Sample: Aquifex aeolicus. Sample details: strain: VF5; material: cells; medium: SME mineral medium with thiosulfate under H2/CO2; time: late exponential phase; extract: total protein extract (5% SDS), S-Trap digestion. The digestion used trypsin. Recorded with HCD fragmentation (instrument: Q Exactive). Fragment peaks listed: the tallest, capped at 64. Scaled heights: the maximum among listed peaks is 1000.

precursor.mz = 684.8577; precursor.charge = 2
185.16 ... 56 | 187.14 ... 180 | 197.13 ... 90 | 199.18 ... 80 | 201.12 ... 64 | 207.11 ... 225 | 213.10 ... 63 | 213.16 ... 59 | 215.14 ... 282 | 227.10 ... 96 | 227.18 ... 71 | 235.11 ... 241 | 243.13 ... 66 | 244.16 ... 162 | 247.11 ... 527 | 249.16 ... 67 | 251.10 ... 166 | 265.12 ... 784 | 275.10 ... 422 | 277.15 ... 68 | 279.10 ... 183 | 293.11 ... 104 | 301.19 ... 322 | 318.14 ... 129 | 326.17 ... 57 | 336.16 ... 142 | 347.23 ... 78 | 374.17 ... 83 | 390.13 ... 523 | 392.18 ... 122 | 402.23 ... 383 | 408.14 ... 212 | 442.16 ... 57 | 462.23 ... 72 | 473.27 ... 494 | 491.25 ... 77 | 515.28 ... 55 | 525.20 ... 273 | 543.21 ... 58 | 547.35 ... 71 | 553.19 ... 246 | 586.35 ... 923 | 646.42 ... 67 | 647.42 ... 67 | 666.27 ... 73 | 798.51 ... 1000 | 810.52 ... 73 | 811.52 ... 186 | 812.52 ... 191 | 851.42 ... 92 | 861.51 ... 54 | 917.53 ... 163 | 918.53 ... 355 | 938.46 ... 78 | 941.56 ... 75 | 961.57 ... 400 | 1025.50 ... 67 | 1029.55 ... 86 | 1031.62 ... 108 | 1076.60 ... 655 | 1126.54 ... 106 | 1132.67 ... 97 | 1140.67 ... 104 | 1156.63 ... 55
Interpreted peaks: 244.16 y2+ +PK, 301.19 y3+ +G, 402.23 y4+ +T, 473.27 y5+ +A, 586.35 y6+ +I, 798.51 y8+ +LV, 961.57 y9+ +Y, 1076.60 y10+ +D, 293.11 b2+ +EY, 408.14 b3+ +D, 275.10 b2-H2O+, 390.13 b3-H2O+, 553.19 b4-H2O+, 666.27 b5-H2O+, 265.12 a2+, 185.16 int(LV-CO), 213.16 int(LV), 249.16 int(YL-CO), 251.10 int(YD-CO), 277.15 int(YL), 279.10 int(YD), 392.18 int(DYL), 442.16 int(YDY), 491.25 int(DYLV)
Top hit: EYDYLVIATGPK (confident)
Modifications: none; Chemical formula: C64H97N13O20; Theoretical neutral mass: 1367.6973 Da; Error: +2.6 ppm; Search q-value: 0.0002; Protein match: Sulfide-quinone reductase (sqr, O67931); Residues: 97-108; Protein's organism: Aquifex aeolicus; Precursor neutral mass: 1367.701 Da; Termini: one end was not made by the enzyme